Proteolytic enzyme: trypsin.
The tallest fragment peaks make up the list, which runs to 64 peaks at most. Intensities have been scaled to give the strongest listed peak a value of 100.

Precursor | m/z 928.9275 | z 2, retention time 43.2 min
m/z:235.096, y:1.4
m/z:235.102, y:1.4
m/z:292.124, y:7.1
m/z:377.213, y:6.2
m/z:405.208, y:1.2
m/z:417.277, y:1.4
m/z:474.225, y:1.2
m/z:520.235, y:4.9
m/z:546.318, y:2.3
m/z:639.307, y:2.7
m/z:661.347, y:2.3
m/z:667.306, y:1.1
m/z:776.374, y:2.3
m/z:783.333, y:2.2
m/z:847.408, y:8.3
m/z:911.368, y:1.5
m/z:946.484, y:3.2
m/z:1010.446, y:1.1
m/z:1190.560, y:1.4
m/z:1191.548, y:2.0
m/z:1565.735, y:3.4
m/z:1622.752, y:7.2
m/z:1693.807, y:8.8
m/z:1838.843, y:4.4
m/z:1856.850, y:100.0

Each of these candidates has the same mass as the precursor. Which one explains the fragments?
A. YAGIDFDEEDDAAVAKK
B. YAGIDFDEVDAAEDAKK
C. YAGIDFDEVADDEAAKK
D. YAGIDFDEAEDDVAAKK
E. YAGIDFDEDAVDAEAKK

C: YAGIDFDEVADDEAAKK. Match counts for b and y ions: 11 for A, 13 for B, 16 for C, 12 for D and 13 for E.

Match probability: 99%
Assigned peaks:
417.277 → y4
546.318 → y5
661.347 → y6
776.374 → y7
847.408 → y8
946.484 → y9
1190.560 → y11
1565.735 → y14
1622.752 → y15
1693.807 → y16
235.102 → b2
292.124 → b3
405.208 → b4
520.235 → b5
667.306 → b6
911.368 → b8
1010.446 → b9
377.213 → a4
639.307 → a6
1856.850 → precursor